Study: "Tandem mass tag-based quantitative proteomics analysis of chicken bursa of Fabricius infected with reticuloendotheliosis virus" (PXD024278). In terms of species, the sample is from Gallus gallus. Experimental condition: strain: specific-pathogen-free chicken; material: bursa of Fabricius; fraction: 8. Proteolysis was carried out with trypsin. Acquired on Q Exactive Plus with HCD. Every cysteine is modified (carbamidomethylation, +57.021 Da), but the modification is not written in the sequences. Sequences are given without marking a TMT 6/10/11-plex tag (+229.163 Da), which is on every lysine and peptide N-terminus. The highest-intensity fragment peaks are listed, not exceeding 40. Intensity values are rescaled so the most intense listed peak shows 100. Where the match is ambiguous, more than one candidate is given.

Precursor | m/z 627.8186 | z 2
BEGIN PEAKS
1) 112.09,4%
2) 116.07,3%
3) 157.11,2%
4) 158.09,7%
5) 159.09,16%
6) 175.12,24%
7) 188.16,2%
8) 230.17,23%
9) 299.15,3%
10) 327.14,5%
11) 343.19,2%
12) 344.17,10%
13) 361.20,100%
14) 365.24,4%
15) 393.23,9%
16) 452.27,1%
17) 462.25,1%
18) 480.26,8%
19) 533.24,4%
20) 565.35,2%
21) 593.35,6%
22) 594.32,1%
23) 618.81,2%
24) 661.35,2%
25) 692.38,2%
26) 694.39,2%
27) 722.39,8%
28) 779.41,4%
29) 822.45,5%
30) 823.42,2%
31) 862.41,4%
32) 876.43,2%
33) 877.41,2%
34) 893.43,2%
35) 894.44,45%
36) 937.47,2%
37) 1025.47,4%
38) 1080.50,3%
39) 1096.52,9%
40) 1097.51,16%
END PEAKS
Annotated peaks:
175.12  y1 +R
361.20  y2 +W
533.24  y4 +GD
862.41  y7 +SLE
393.23  b1 +Y
480.26  b2 +S
593.35  b3 +L
722.39  b4 +E
779.41  b5 +G
894.44  b6 +D
157.11  y1-H2O
158.09  y1-NH3
343.19  y2-H2O
344.17  y2-NH3
462.25  b2-H2O
876.43  b6-H2O
365.24  a1
694.39  a4
618.81  parent-H2O++
112.09  immonium R-NH3
159.09  immonium W
230.17  whole tag
Sequence: YSLEGDWR [very strong]
Mods: only the fixed ones | Formula: C54[13C]4H84N13[15N]O17 | Bond coverage: 7 of 7 | Taxon: Gallus gallus | Order taken from the database: none